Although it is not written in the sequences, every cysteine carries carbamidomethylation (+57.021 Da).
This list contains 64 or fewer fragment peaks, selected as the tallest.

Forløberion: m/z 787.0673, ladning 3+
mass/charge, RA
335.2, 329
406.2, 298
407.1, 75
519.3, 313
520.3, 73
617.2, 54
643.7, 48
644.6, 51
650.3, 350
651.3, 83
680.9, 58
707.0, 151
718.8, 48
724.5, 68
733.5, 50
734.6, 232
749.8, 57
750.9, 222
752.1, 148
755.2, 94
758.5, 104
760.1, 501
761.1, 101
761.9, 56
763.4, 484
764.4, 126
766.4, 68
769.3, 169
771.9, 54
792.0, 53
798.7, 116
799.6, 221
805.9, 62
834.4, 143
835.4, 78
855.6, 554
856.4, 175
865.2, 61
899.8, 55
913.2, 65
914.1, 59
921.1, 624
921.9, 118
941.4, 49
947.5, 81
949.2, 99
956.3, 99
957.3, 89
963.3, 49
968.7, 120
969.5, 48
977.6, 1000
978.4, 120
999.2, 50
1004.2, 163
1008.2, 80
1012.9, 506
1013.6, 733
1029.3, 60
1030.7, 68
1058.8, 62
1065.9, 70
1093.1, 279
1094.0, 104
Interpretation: KVIIDCDPGIDDALAIMLACR
ID confidence: 99%
Chemical formula: C100H171N27O32S3; Calculated monoisotopic mass: 2358.1746 Da; Cleavages seen: 10 of 20
Annotation: b18++ (977.6); b17++ (921.1); b16++ (855.6); b19++ (1012.9); y6 (763.4); y5 (650.3); y2 (335.2); y4 (519.3); y3 (406.2); b20++ (1093.1); b19-H2O++ (1004.2); b13++ (707.0); y7 (834.4); y6 13C (764.4); b18-H2O++ (968.7); b15++ (798.7); y14++ (758.5); y5 13C (651.3); y8 (947.5); y7 13C (835.4); y3 13C (407.1); y4 13C (520.3); b8 (941.4)

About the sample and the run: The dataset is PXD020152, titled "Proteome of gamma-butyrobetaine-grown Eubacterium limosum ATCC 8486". Sample: Eubacterium limosum. Recorded for this sample: strain: ATCC 8486; genome: CP019962.1; material: cells; treatment: gamma-butyrobetaine as growth substrate; dose: 50 mM; medium: defined anaerobic low salt medium. The peptides come from proteins digested with trypsin. The measurements were made on Orbitrap Fusion. Fragment tolerance: 0.5 m/z.